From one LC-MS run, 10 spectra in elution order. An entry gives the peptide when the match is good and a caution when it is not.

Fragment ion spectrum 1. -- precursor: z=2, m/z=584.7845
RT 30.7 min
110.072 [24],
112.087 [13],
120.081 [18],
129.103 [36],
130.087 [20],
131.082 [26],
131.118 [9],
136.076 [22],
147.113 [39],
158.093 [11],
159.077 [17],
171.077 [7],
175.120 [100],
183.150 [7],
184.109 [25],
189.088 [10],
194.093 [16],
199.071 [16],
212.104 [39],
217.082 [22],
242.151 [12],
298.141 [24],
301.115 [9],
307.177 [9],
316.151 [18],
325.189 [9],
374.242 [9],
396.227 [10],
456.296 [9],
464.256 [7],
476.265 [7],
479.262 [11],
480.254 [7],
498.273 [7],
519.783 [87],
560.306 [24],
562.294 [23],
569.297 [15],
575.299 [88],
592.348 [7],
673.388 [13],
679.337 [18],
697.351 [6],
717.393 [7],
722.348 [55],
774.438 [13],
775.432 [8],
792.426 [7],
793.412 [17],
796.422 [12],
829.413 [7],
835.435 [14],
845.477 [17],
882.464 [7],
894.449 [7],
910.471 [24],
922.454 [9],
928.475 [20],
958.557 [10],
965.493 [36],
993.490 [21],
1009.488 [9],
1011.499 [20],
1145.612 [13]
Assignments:
* 129.103 = y1-H2O+
* 130.087 = y1-NH3+
* 131.082 = a2+
* 147.113 = y1+
* 159.077 = b2+
* 464.256 = y4+
* 793.412 = y7+
* 922.454 = y8+
* 1009.488 = y9+
Sequence: SASESLESVMK isolated at M+1, probability 0.85

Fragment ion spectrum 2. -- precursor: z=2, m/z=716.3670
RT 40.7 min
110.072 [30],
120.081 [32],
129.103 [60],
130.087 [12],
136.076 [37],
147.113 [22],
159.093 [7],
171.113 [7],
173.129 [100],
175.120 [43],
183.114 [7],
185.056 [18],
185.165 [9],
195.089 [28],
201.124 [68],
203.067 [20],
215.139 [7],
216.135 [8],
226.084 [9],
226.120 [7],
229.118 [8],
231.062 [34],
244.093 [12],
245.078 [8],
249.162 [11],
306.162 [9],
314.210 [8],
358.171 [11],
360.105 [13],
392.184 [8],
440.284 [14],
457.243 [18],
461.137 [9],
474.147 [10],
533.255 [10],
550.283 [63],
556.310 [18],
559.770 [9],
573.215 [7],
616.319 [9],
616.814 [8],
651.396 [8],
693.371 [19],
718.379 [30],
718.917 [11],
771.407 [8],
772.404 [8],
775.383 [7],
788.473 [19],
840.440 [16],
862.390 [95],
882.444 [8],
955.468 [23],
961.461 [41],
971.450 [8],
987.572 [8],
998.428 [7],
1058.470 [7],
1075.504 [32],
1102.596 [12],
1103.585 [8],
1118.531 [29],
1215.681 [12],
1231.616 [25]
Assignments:
* 110.072 = immonium H
* 120.081 = immonium F
* 129.103 = y1-H2O+
* 130.087 = y1-NH3+
* 136.076 = immonium Y
* 147.113 = y1+
* 173.129 = a2+
* 183.114 = b2-H2O+
* 201.124 = b2+
* 314.210 = b3+
* 358.171 = y4+
* 392.184 = internal-LYD
* 457.243 = y5+
* 556.310 = y6+
* 559.770 = y10++
* 693.371 = y7+
* 840.440 = y8+
* 955.468 = y9+
* 1118.531 = y10+
* 1231.616 = y11+
Sequence: TVLYDFHVVN(-17.03)GGK, probability 0.65

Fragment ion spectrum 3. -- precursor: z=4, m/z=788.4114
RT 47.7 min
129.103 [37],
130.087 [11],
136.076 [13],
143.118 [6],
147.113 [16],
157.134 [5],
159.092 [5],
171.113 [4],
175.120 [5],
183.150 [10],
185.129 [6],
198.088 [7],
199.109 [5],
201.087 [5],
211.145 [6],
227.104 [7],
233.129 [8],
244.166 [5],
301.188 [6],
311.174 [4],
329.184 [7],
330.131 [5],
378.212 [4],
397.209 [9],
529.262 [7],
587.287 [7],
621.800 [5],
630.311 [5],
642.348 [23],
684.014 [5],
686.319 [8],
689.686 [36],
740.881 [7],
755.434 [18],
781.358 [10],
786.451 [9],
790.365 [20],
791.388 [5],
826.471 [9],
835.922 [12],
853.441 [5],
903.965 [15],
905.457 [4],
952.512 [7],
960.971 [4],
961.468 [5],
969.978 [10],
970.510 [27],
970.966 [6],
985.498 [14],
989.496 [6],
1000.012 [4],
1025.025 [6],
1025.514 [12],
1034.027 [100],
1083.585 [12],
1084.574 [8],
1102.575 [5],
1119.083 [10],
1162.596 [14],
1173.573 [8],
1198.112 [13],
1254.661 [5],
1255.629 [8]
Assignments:
* 129.103 = y1-H2O+
* 130.087 = y1-NH3+
* 136.076 = immonium Y
* 143.118 = internal-GL-CO
* 147.113 = y1+
* 157.134 = internal-AL-CO
* 171.113 = internal-GL
* 183.150 = internal-LP-CO
* 185.129 = internal-AL
* 199.109 = y3++
* 201.087 = internal-AE
* 211.145 = internal-LP
* 301.188 = a3+
* 311.174 = b3-H2O+
* 329.184 = b3+
* 330.131 = internal-AEE
* 397.209 = y3+
* 529.262 = b5+
* 642.348 = b6+
* 689.686 = y18+++
* 755.434 = b7+
* 826.471 = b8+
* 853.441 = y15++
* 903.965 = y16++
* 952.512 = b10-H2O+
* 985.498 = y17++
* 1025.025 = y18-H2O++
* 1025.514 = y18-NH3++
* 1034.027 = y18++
* 1119.083 = y20++
* 1162.596 = y21++
* 1198.112 = y22++
* 1254.661 = y23++
Sequence: KAEEALLASGLPYTIVRPGGMERPTDSYK isolated at M+1, probability 0.85

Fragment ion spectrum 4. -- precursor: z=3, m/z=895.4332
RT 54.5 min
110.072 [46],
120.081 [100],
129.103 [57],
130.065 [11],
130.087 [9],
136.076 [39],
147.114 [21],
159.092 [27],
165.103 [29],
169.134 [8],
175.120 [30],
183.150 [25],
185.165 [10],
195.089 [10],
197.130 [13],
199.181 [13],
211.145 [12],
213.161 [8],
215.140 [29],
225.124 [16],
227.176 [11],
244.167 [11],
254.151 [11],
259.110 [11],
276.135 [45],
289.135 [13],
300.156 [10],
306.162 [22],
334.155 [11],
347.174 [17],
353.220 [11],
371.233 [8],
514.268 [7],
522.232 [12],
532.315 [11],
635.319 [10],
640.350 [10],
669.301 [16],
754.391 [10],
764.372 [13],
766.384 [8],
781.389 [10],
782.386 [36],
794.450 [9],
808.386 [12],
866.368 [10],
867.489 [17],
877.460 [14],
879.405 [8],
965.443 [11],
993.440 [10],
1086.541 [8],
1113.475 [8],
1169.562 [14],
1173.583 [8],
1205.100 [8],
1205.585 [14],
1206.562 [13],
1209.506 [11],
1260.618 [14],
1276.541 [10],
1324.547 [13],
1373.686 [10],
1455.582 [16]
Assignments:
* 110.072 = immonium H
* 120.081 = immonium F
* 129.103 = y1-H2O+
* 130.087 = y1-NH3+
* 136.076 = immonium Y
* 147.114 = y1+
* 259.110 = b2-NH3+
* 276.135 = b2+
* 300.156 = internal-EAV
* 347.174 = b3+
* 371.233 = internal-AVLS
* 532.315 = y5+
* 794.450 = y7+
* 1086.541 = y9+
* 1169.562 = y22++
* 1173.583 = y10+
* 1205.100 = y23++
* 1260.618 = y11+
* 1373.686 = y12+
Sequence: FQAPTGDGTHEAVLSSYEYVSQGLK, probability 0.90

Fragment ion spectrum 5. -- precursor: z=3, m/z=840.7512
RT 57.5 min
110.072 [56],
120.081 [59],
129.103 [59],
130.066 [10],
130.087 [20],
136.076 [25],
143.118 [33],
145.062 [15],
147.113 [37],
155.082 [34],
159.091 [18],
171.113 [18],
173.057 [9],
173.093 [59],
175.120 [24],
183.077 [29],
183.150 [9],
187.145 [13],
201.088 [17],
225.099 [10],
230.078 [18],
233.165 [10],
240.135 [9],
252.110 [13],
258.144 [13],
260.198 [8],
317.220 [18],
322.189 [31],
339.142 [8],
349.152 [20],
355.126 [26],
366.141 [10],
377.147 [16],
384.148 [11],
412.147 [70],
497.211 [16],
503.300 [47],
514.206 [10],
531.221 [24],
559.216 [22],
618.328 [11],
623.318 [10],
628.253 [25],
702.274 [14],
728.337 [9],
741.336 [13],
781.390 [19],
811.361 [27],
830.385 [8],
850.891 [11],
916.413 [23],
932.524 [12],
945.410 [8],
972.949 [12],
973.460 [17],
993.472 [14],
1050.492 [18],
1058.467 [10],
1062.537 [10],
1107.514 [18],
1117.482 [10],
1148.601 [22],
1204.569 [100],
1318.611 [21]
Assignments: none made
Sequence: no peptide assigned

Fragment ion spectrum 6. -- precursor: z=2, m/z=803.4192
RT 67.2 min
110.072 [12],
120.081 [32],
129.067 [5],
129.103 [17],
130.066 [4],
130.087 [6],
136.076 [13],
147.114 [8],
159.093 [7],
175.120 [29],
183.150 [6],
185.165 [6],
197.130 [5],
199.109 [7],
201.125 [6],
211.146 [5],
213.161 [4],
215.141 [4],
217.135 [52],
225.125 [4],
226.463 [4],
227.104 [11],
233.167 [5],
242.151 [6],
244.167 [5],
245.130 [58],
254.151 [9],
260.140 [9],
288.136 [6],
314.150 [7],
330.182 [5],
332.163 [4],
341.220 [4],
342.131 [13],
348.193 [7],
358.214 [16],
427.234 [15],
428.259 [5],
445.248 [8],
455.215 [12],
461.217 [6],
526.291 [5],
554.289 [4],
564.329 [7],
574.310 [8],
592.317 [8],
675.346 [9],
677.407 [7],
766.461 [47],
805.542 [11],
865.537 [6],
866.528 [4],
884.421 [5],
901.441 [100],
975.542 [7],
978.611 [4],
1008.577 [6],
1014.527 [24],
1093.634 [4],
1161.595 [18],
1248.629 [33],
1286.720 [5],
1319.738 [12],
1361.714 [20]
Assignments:
* 120.081 = immonium F
* 175.120 = y1+
* 183.150 = internal-LP-CO
* 199.109 = internal-PE-CO
* 201.125 = internal-LS
* 211.146 = internal-LP
* 217.135 = a2+
* 227.104 = internal-PE
* 245.130 = b2+
* 330.182 = internal-FLS-H2O
* 348.193 = internal-FLS
* 358.214 = b3+
* 427.234 = b4-H2O+
* 445.248 = b4+
* 574.310 = b5-H2O+
* 592.317 = b5+
* 675.346 = y6+
* 884.421 = y8-NH3+
* 901.441 = y8+
* 1014.527 = y9+
* 1161.595 = y10+
* 1248.629 = y11+
* 1361.714 = y12+
Sequence: PFLSFLPEVQSADR, probability 0.99

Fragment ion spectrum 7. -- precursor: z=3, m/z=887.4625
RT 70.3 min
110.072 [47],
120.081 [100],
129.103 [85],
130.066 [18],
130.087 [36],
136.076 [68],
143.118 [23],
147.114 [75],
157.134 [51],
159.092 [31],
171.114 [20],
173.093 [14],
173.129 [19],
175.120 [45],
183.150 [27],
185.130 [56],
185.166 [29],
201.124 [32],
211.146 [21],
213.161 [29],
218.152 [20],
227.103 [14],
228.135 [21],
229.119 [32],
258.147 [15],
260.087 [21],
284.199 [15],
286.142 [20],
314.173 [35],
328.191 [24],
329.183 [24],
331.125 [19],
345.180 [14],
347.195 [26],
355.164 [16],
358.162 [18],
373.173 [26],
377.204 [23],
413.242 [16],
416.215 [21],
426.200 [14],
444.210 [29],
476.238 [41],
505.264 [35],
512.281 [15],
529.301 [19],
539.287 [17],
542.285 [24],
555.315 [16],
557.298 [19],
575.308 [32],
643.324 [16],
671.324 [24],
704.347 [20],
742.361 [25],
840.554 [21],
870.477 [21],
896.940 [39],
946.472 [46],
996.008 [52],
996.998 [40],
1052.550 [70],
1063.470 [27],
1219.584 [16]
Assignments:
* 129.103 = y1-H2O+
* 130.066 = y2-NH3++
* 130.087 = y1-NH3+
* 147.114 = y1+
* 157.134 = a2+
* 185.130 = b2+
* 258.147 = y2-H2O+
* 260.087 = internal-SDG
* 284.199 = internal-GII
* 286.142 = internal-DGI
* 331.125 = internal-ASDG
* 373.173 = internal-SDGI
* 377.204 = y3+
* 416.215 = a5+
* 426.200 = b5-H2O+
* 444.210 = b5+
* 505.264 = y5+
* 529.301 = a6+
* 539.287 = b6-H2O+
* 557.298 = b6+
* 896.940 = y16++
* 946.472 = y17++
* 996.008 = y18++
* 1052.550 = y19++
Sequence: IASDGIIVVSM(+15.99)EILRPQSTD(+14.02)GATEK, probability 0.20; else IASDGIIVVSM(+15.99)E(+14.02)ILRPQSTDGATEK, probability 0.10; else IASDGIIVVSM(+15.99)EILR(+14.02)PQSTDGATEK, probability 0.05
The doubt is over which residue is modified.

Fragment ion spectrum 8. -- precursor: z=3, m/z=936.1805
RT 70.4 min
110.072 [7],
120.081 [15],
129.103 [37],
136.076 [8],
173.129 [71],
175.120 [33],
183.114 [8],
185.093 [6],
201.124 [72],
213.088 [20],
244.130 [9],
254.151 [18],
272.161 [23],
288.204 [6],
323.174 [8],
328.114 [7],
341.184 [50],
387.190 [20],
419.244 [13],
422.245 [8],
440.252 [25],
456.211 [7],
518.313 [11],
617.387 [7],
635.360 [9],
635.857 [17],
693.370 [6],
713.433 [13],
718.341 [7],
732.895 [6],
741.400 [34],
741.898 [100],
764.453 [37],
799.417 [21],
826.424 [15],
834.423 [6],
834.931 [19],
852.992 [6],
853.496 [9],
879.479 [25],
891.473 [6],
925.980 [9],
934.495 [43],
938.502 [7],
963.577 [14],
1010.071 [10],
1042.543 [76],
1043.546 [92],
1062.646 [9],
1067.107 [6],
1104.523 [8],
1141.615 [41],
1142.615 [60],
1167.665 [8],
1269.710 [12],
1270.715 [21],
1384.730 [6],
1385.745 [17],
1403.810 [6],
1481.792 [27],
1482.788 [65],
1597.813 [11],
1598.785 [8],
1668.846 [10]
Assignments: none made
Sequence: none found

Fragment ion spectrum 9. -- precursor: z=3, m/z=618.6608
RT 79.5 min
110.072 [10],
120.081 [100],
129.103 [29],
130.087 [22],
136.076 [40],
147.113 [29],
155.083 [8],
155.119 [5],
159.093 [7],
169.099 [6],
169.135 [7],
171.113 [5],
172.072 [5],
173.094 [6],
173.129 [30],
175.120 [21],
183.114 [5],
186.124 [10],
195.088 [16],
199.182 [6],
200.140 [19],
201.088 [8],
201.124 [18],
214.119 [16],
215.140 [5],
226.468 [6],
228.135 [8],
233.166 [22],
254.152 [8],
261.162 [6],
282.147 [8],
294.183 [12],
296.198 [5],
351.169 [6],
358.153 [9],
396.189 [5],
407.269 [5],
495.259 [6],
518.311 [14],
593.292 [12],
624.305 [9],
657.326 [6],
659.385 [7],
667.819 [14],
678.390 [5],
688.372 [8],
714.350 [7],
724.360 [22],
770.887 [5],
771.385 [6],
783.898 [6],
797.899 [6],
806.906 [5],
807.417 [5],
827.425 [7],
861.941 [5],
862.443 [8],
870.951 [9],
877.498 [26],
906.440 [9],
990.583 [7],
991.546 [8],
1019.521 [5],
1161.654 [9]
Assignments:
* 120.081 = immonium F
* 129.103 = y1-H2O+
* 130.087 = y1-NH3+
* 147.113 = y1+
* 173.129 = a2+
* 183.114 = b2-H2O+
* 201.124 = b2+
* 296.198 = b3-H2O+
* 407.269 = y3+
* 657.326 = y11++
* 714.350 = y12++
* 770.887 = y13++
* 771.385 = y13++ isotope
* 827.425 = y14++
* 861.941 = y15-H2O++
* 862.443 = y15-NH3++
* 870.951 = y15++
Sequence: LSLINPSLSQLQDFLK and a calcium ion in place of two protons (+37.947 Da), position not fixed by the fragments, probability 0.40

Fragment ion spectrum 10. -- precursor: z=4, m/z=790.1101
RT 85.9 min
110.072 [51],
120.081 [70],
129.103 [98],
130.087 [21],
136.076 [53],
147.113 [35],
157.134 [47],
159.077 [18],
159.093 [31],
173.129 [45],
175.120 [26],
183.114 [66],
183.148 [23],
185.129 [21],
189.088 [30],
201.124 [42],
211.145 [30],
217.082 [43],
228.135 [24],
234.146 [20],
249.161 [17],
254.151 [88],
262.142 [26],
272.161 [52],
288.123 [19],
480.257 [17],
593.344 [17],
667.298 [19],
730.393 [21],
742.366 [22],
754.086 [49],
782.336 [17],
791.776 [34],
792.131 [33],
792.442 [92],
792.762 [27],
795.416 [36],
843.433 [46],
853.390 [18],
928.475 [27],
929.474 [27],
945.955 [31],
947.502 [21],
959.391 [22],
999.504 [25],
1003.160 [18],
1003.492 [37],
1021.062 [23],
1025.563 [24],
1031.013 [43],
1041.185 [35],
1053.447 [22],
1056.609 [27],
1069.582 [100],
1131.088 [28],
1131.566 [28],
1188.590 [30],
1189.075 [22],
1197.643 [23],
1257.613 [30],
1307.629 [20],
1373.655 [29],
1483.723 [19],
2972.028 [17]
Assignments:
* 120.081 = immonium F
* 129.103 = y1-H2O+
* 130.087 = y1-NH3+
* 147.113 = y1+
* 159.093 = immonium W
* 262.142 = y2+
* 667.298 = y5+
* 782.336 = y6+
* 928.475 = b8+
* 929.474 = b8+ isotope
* 959.391 = y16++
* 999.504 = b9+
* 1053.447 = y9+
Sequence: KIEDAIEEAIQWLDGNQLAEADEFEDK with a calcium ion in place of two protons (+37.947 Da); the site is not settled, probability 0.40

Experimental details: Digestion of the proteins employed trypsin. Fragmentation | HCD.